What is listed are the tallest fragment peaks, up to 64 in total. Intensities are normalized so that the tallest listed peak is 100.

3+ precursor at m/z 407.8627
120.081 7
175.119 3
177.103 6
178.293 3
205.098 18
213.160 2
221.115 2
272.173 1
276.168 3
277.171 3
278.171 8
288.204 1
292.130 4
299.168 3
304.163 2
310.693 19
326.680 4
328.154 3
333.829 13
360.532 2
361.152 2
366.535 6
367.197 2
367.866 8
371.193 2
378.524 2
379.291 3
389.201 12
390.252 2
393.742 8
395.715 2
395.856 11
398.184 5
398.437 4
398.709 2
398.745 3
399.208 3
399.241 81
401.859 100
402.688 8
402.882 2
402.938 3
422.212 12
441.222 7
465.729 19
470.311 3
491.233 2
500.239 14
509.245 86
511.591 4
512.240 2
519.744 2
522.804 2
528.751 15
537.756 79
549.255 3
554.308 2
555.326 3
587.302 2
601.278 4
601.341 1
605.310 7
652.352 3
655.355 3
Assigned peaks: 120.081 Imm-F; 175.119 y1; 177.103 a2; 205.098 b2; 221.115 y3^2+; 292.130 b3; 304.163 y2; 361.152 b4-18; 401.859 prec-18^3+; 422.212 y7^2+; 441.222 y3; 465.729 y8^2+; 500.239 y9-18^2+; 509.245 y9^2+; 528.751 y10-18^2+; 537.756 y10^2+; 554.308 y4; 655.355 y5
Assignment: FGSSGMTLHER
Confidence in the match: 0.99
Chemical formula: C51H80N16O17S
Calculated monoisotopic mass: 1220.5608 Da
Mass error: +4.5 ppm
Backbone bonds with an ion: 9 of 10
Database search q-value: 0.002
Measured neutral mass: 1220.566 Da
Stretches of unproven order: G5-M6

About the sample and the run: The material is from Mus musculus. Sample details: strain: mouse embryonic stem cells; material: nuclear extract; treatment: DSSO cross-linking; extract: anti-ARID1A immunoprecipitation, high-pH reversed-phase fractionated. Peptides were produced with trypsin as the protease. Fragmentation: CID; instrument: Orbitrap Fusion Lumos.